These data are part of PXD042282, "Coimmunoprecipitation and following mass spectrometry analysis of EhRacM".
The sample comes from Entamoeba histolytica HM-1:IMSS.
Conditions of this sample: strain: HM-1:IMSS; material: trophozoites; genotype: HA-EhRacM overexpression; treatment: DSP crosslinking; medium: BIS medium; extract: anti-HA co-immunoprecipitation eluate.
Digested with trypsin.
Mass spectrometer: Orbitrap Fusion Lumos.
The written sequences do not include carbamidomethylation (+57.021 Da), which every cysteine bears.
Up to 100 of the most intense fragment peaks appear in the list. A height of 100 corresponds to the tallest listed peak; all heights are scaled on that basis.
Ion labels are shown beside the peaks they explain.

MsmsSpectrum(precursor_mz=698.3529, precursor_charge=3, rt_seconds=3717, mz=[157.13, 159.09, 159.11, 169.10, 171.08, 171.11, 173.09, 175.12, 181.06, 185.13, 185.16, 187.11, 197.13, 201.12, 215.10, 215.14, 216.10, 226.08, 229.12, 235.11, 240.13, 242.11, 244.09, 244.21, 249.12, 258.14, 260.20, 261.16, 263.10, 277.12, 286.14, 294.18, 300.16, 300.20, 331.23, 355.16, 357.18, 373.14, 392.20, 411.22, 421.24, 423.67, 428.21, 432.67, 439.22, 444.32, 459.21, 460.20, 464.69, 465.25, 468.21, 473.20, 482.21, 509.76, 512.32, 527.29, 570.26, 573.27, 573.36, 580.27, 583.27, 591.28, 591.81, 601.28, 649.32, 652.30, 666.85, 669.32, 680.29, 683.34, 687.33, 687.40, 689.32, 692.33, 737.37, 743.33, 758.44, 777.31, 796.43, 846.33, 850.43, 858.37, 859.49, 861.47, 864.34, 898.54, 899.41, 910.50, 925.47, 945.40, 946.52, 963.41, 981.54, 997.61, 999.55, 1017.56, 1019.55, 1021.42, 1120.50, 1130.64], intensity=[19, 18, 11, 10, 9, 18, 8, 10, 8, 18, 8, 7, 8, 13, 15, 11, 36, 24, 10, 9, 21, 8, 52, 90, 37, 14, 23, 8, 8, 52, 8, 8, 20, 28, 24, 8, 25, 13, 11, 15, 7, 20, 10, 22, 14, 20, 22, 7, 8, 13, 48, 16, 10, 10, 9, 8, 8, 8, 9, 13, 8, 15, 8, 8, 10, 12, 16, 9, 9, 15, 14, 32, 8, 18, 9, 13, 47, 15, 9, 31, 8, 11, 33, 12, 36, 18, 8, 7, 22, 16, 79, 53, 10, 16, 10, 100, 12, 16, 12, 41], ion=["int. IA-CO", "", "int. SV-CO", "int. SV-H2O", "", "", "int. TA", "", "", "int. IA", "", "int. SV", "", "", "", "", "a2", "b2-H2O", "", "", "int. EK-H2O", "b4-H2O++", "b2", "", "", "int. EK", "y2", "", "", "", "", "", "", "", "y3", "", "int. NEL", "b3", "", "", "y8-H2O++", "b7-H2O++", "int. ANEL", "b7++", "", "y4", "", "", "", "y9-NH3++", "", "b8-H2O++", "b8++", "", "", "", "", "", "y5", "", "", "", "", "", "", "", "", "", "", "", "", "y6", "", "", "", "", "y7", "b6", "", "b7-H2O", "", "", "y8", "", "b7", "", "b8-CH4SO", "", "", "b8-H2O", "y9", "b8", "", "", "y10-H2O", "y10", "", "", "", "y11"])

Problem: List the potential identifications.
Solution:
- NEEKEM(+15.99)SVIASTANELALK (firm)